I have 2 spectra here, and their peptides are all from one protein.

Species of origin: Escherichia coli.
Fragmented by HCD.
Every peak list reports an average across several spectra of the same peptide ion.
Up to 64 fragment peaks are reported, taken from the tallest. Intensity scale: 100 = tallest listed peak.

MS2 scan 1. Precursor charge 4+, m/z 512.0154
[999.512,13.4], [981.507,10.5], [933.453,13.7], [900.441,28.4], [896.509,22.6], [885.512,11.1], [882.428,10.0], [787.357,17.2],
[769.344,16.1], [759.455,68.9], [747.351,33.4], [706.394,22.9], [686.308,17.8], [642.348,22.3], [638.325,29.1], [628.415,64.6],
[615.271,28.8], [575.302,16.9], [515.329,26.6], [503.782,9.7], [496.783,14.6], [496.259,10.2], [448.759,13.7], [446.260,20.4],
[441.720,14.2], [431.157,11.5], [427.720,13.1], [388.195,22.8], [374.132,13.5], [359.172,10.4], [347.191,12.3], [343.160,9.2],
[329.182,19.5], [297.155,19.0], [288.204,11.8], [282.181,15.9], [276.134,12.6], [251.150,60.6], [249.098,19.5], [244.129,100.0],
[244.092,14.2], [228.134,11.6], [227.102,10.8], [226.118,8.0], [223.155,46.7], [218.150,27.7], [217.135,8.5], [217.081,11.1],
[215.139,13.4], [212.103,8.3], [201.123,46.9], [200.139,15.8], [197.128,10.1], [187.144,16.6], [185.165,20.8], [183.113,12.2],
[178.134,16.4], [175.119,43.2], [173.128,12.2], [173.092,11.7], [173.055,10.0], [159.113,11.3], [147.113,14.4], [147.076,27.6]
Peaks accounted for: 147.113 = y1; 200.139 = y2-H2O; 201.123 = y2-NH3; 218.150 = y2; 226.118 = int(SVG-H2O); 244.129 = int(SVG); 329.182 = y3-H2O; 347.191 = y3; 441.720 = b8-H2O++; 446.260 = y4; 575.302 = y5; 615.271 = b5; 686.308 = b6; 747.351 = y7; 769.344 = b7-H2O; 787.357 = b7; 882.428 = b8-H2O; 900.441 = b8; 933.453 = y9; 981.507 = b9-H2O; 999.512 = b9
Peptide: DRVEDATLVLSVGDEVEAK [99%]

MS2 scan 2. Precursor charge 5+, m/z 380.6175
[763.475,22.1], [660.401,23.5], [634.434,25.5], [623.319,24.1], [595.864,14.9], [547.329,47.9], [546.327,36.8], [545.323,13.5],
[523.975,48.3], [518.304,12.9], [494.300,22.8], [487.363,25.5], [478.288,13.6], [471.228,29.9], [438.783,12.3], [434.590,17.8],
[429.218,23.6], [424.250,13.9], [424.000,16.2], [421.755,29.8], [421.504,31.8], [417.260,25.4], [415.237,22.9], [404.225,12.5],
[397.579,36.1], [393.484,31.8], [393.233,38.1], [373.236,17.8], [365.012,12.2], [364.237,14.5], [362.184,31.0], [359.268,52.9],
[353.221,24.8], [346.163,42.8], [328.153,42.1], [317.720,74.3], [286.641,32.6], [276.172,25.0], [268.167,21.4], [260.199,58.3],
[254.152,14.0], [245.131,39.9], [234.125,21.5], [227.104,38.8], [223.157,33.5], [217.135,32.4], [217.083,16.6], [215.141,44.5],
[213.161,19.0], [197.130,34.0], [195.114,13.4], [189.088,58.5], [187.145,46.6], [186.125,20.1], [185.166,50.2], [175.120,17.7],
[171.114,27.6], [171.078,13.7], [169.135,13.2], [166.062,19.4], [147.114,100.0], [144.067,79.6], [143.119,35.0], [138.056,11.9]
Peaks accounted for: 147.114 = y1; 189.088 = a2; 217.083 = b2; 260.199 = y2; 317.720 = y5++; 359.268 = y3; 364.237 = int(LHL); 373.236 = y6-H2O++; 397.579 = y10+++; 438.783 = y7++; 478.288 = y12+++; 487.363 = y4; 494.300 = y8-H2O++; 518.304 = int(LEFK); 523.975 = y13+++; 595.864 = y10++; 634.434 = y5; 763.475 = y6
Peptide: DTLHLEGKELEFKVIK [99%]

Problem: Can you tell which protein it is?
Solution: Small ribosomal subunit protein bS1 (rpsA, P0AG67).

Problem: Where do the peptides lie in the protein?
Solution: DTLHLEGKELEFKVIK (143-158), DRVEDATLVLSVGDEVEAK (486-504).

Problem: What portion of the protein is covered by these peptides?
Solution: 35 out of 557 residues (6%).